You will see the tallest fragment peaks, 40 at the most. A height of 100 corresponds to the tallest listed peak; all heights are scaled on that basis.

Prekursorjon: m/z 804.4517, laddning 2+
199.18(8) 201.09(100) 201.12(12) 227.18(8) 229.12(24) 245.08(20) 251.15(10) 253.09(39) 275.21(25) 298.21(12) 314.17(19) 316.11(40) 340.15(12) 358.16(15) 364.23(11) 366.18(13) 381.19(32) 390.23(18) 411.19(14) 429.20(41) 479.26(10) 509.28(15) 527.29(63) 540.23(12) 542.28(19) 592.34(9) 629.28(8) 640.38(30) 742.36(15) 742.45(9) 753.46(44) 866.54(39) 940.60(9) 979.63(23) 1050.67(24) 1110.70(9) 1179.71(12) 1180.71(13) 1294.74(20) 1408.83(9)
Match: AELDEALILIHDKK (confidence 99%)
PTMs: none | Molecular formula: C72H122N18O23 | Intensity explained: 93% | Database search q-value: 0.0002 | Protein's organism: Chlorobaculum tepidum | Termini: one end was not made by the enzyme
Assigned peaks: 199.18 -> LI-CO internal, 201.09 -> b2, 201.12 -> LD-CO internal, 227.18 -> LI internal, 229.12 -> LD internal, 245.08 -> DE internal, 251.15 -> IH internal, 253.09 -> HD internal, 275.21 -> y2, 298.21 -> ALI internal, 314.17 -> b3, 316.11 -> DEA internal, 340.15 -> ELD-H2O internal, 358.16 -> ELD internal, 364.23 -> LIH internal, 366.18 -> IHD internal, 381.19 -> HDK internal, 390.23 -> y3, 411.19 -> b4-H2O, 429.20 -> b4, 479.26 -> LIHD internal, 509.28 -> y4-H2O, 527.29 -> y4, 540.23 -> b5-H2O, 629.28 -> b6, 640.38 -> y5, 742.36 -> b7, 753.46 -> y6, 866.54 -> y7, 979.63 -> y8, 1050.67 -> y9, 1179.71 -> y10, 1180.71 -> y10 M+1, 1294.74 -> y11

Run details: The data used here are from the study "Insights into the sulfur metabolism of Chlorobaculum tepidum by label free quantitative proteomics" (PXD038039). Organism of origin: Chlorobaculum tepidum TLS. Proteolysis: trypsin. Fragmentation by HCD.